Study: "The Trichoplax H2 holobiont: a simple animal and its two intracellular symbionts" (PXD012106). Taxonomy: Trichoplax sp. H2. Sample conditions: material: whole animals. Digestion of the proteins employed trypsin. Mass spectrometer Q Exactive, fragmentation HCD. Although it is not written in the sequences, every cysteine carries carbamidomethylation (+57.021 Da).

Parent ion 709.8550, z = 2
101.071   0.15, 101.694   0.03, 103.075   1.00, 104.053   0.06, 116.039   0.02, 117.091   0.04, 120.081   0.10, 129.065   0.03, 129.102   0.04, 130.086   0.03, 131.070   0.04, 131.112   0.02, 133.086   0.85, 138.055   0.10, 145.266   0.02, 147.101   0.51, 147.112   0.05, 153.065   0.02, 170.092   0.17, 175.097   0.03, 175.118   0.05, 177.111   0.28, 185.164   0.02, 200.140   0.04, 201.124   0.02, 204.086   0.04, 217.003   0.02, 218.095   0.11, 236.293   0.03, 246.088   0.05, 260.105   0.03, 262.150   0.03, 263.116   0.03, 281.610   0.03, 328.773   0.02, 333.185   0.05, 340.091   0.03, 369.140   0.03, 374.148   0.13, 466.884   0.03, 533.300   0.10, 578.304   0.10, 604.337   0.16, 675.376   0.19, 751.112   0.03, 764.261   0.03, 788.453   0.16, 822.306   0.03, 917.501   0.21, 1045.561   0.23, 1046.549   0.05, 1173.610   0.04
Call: NMQQELAASLASR [99%]
PTMs: none
Formula: C57H99N19O21S
Monoisotopic mass: 1417.6984 Da
Bond coverage: 10 of 12
Stretches of unproven order: N1-M2, S9-L10
Assigned peaks: 101.07 imm(Q), 104.05 imm(M), 175.12 y1, 218.10 a2, 246.09 b2, 262.15 y2, 333.19 y3, 374.15 b3, 533.30 y5, 578.30 y11-18(2+), 604.34 y6, 675.38 y7, 788.45 y8, 917.50 y9, 1045.56 y10, 1173.61 y11